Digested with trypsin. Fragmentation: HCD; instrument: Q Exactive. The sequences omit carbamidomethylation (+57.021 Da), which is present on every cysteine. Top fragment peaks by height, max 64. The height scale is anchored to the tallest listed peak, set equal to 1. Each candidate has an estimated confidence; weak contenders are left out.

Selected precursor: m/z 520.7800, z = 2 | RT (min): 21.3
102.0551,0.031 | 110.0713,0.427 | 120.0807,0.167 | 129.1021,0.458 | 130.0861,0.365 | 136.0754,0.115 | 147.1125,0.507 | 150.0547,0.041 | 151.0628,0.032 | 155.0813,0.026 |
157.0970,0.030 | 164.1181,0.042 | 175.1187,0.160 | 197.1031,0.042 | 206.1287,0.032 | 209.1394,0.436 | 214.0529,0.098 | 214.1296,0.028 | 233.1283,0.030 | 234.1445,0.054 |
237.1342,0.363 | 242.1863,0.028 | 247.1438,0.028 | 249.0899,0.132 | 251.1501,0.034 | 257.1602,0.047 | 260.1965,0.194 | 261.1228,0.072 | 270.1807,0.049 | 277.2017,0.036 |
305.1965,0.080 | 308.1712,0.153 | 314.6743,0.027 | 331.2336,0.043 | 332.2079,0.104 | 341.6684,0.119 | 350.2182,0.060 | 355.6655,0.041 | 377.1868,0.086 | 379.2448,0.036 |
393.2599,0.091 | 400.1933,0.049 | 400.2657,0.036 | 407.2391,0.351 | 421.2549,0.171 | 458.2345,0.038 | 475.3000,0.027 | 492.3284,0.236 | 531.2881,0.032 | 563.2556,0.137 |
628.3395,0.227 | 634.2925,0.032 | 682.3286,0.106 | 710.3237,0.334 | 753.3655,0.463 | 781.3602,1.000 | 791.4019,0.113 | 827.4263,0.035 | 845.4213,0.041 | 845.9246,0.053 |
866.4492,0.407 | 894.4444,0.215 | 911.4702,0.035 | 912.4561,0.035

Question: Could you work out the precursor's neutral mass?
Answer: 1039.545 Da = 2 × (m/z − 1.00728).

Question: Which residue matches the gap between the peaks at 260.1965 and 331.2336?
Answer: Observed difference: 71.0371. Matching residue: alanine (A). Residue mass: 71.0371.

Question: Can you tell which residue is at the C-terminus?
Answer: That is lysine (K).

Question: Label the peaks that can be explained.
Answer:
147.1125  y1
260.1965  y2
331.2336  y3
827.4263  y7
214.1296  b2
400.1933  b4
563.2556  b5
710.3237  b6
355.6655  b6^2+
781.3602  b7
894.4444  b8
129.1021  y1-18
130.0861  y1-17
242.1863  y2-18
197.1031  b2-17
682.3286  a6
753.3655  a7
866.4492  a8
102.0551  imm. E
120.0807  imm. F
136.0754  imm. Y

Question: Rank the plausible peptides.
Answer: {"GRGEYFAIK": "99%"}